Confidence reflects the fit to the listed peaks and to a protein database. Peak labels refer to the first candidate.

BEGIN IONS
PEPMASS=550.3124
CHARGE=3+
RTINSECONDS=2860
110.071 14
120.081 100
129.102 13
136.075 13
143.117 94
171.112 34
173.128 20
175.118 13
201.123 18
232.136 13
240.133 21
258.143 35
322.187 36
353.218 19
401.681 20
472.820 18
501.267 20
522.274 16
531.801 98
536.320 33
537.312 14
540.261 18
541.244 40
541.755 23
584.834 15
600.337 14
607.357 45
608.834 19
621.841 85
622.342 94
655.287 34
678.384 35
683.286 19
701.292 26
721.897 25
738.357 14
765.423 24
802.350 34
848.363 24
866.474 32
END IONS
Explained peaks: 175.118 y1 +R; 536.320 y4 +FTL; 607.357 y5 +A; 678.384 y6 +A; 765.423 y7 +S; 866.474 y8 +T; 171.112 b2 +GL; 258.143 b3 +S; 531.801 y10-H2O++; 240.133 b3-H2O; 353.218 b4-H2O; 143.117 a2; 173.128 internal LS-CO; 201.123 internal LS; 120.081 imm(F)
Call: GLSLPTTITSAAFTLR - 99%
Modifications: none
Formula: C74H125N19O23
Calculated monoisotopic mass: 1647.9196 Da
Error: -2.5 ppm
Stretches of unproven order: G1-L2, L4-I8, F13-L15

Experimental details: Recorded for this sample: run type: standard. Fragmentation method: HCD. The peptides are synthetic standards.